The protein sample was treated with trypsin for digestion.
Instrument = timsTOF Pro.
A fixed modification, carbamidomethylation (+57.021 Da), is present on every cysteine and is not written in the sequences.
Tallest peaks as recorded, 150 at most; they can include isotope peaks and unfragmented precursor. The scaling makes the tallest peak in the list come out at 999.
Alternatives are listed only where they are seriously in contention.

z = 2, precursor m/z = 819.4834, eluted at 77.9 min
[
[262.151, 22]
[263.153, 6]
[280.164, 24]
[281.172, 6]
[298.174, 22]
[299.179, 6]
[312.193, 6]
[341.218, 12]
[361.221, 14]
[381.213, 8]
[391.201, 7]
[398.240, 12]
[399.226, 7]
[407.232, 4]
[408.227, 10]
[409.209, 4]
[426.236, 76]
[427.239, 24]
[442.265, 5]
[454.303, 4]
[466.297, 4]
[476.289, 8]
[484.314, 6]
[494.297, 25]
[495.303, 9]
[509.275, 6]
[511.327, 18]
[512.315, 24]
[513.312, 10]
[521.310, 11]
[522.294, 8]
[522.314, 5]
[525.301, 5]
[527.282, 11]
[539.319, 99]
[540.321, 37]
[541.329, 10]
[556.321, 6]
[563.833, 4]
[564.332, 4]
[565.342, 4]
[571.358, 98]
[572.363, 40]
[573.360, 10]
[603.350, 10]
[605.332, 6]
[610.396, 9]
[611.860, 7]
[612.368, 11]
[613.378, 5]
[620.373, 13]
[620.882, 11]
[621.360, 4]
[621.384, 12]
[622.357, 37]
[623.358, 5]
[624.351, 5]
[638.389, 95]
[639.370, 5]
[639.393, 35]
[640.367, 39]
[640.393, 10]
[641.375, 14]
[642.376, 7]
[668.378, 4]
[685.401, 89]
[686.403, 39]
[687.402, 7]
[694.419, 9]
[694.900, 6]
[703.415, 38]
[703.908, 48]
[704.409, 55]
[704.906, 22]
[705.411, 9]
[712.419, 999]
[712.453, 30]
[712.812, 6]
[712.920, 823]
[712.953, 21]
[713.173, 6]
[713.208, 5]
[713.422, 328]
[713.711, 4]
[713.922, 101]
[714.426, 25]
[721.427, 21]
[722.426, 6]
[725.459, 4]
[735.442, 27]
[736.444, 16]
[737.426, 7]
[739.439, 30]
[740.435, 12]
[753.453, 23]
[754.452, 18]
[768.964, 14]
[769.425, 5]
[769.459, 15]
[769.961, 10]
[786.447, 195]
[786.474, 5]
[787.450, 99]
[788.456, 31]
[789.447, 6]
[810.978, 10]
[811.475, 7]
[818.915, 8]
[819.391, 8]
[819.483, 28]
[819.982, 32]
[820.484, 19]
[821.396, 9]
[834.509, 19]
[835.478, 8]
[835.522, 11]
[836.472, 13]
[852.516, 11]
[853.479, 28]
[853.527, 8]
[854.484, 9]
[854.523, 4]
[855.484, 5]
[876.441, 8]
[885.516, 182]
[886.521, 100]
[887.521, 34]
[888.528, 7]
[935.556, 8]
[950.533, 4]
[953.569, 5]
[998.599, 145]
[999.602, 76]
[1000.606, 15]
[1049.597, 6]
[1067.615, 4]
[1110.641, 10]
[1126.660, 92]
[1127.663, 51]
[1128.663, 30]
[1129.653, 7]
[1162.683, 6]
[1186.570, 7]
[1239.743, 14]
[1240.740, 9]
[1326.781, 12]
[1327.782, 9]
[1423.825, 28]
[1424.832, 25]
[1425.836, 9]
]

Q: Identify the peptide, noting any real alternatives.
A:
1. TIPSLQLVTNPLVSR [near certain, 99%]

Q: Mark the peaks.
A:
262.151  y2+ +SR
361.221  y3+ +V
571.358  y5+ +PL
685.401  y6+ +N
786.447  y7+ +T
885.516  y8+ +V
998.599  y9+ +L
1126.660  y10+ +Q
563.833  y10++
1239.743  y11+ +L
620.373  y11++
1326.781  y12+ +S
1423.825  y13+ +P
712.419  y13++
768.964  y14++ +I
312.193  b3+ +TIP
399.226  b4+ +S
640.367  b6+ +LQ
753.453  b7+ +L
852.516  b8+ +V
953.569  b9+ +T
1067.615  b10+ +N
668.378  y6-NH3+
769.425  y7-NH3+
611.860  y11-NH3++
703.415  y13-H2O++
703.908  y13-NH3++
381.213  b4-H2O+
494.297  b5-H2O+
622.357  b6-H2O+
735.442  b7-H2O+
834.509  b8-H2O+
935.556  b9-H2O+
1049.597  b10-H2O+
725.459  a7+
810.978  parent-NH3++
819.483  parent++
280.164  internal-IPS-H2O
298.174  internal-IPS
341.218  internal-QLV
426.236  internal-PSLQ
442.265  internal-SLQL
454.303  internal-LQLV
539.319  internal-PSLQL
638.389  internal-PSLQLV
263.153  y2+ isotope
299.179  internal-IPS isotope
427.239  internal-PSLQ isotope
495.303  b5-H2O+ isotope
540.321  internal-PSLQL isotope
541.329  internal-PSLQL 2nd isotope
564.332  y10++ isotope
572.363  y5+ isotope
623.358  b6-H2O+ isotope
639.393  internal-PSLQLV isotope
640.393  internal-PSLQLV 2nd isotope
641.375  b6+ isotope
642.376  b6+ 2nd isotope
686.403  y6+ isotope
687.402  y6+ 2nd isotope
704.409  y13-NH3++ isotope
704.906  y13-NH3++ 2nd isotope
705.411  y13-NH3++ 3rd isotope
712.920  y13++ isotope
736.444  b7-H2O+ isotope
754.452  b7+ isotope
769.459  y14++ isotope
769.961  y14++ 2nd isotope
787.450  y7+ isotope
788.456  y7+ 2nd isotope
811.475  parent-NH3++ isotope
819.982  parent++ isotope
820.484  parent++ 2nd isotope
853.527  b8+ isotope
854.523  b8+ 2nd isotope
886.521  y8+ isotope
887.521  y8+ 2nd isotope
888.528  y8+ 3rd isotope
999.602  y9+ isotope
1000.606  y9+ 2nd isotope
1127.663  y10+ isotope
1128.663  y10+ 2nd isotope
1240.740  y11+ isotope
1327.782  y12+ isotope
1424.832  y13+ isotope
1425.836  y13+ 2nd isotope

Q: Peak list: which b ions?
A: b3, b4, b6, b7, b8, b9 and b10.